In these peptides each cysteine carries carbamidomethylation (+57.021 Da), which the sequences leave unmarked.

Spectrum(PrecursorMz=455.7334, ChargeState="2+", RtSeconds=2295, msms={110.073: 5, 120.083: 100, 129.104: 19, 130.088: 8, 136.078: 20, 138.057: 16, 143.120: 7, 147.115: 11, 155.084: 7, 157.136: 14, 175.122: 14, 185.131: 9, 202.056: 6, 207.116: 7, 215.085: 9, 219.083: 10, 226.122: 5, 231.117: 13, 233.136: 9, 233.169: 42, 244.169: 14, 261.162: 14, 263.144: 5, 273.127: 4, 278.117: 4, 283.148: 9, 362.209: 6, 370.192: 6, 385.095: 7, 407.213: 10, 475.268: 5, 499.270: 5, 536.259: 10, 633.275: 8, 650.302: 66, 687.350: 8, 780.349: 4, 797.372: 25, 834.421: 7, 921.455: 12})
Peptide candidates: {"LFNETMR": "99%"}
Modifications: none
Theoretical neutral mass: 909.4378 Da
Intensity explained: 52%
Cleavages seen: 5 of 6
Order not shown by the fragments: T5-M6
Ion assignments:
F immonium 120.083
y1+ 175.122
a2+ 233.169
b2+ 261.162
y3+ 407.213
y4+ 536.259
y5-NH3+ 633.275
y5+ 650.302
y6-NH3+ 780.349
y6+ 797.372
Likely also present: IAM[+15.9949]LSFSTHGSAK, charge 3, m/z 455.91; its peaks: y1+ 147.115, b2+ 185.131, y4+ 362.209, y5+ 499.270, y7+ 687.350, y8+ 834.421, y9+ 921.455

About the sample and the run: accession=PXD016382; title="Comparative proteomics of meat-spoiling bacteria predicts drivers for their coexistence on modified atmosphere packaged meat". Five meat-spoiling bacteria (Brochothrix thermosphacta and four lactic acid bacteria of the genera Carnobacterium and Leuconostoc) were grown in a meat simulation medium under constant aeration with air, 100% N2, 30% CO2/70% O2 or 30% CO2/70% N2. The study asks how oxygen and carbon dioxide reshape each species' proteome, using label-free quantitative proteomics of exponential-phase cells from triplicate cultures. Experimental condition: material: bacterial cells; medium: meat simulation medium; time: exponential growth phase. The proteins were cleaved with trypsin. The peptide ions were fragmented by HCD; the mass spectrometer was Q Exactive HF-X.